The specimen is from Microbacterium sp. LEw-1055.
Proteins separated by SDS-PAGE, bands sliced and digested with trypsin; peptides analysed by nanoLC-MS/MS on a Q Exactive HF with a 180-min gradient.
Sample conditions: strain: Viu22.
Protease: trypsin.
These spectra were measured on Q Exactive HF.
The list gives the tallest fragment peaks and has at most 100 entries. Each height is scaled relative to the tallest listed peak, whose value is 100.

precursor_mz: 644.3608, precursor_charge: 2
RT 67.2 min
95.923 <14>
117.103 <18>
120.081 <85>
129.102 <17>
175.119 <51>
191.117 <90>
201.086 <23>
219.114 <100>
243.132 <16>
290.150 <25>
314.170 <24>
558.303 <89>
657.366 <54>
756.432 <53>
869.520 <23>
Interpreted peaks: y1 +R (175.119); y5 (558.303); y6 +V (657.366); y7 +V (756.432); y8 +L (869.520); b2 +AF (219.114); b3 +A (290.150); a2 (191.117); int AE (201.086); int EL (243.132); int AEL (314.170); imm F (120.081)
Plausible peptides: {"AFAELVVPNTAR": "90%"}
Elemental formula: C58H94N16O17
Calculated monoisotopic mass: 1286.6983 Da
Error: +6.8 ppm
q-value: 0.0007